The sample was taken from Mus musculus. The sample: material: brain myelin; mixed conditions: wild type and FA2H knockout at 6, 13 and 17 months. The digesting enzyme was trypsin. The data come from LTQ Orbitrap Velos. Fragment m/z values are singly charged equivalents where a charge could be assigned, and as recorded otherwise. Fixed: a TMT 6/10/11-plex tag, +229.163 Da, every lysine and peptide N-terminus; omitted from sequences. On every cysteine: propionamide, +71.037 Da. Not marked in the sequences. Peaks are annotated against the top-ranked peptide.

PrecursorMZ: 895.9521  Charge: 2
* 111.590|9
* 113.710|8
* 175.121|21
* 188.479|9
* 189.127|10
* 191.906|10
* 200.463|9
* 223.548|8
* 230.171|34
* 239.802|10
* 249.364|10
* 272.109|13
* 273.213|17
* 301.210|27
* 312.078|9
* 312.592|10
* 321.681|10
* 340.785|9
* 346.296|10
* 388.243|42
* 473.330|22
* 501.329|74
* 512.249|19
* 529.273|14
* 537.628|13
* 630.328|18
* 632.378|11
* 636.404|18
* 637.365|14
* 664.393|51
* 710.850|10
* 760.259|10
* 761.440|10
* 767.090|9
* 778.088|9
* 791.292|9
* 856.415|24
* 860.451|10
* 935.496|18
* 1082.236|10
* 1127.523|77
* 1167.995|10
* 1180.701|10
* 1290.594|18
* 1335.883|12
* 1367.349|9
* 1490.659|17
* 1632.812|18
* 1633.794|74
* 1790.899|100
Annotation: {"y1": 175.121, "y4": 529.273, "y5": 630.328, "y7": 856.415, "y9": 1127.523, "y10": 1290.594, "b1": 301.210, "b2": 388.243, "b3": 501.329, "b4": 664.393, "b5": 761.440, "b6": 935.496, "y4-17": 512.249, "a1": 273.213, "a3": 473.330, "internal-PC": 272.109, "intact tag": 230.171}
Call: ASLYPCPETPQER (99%)
Formula: C75[13C]4H124N19[15N]O25S
Error: +1.4 ppm
Explained intensity: 50%
Source protein: V-type proton ATPase 116 kDa subunit a 1 (Atp6v0a1, Q9Z1G4)
Neutral mass: 1789.890 Da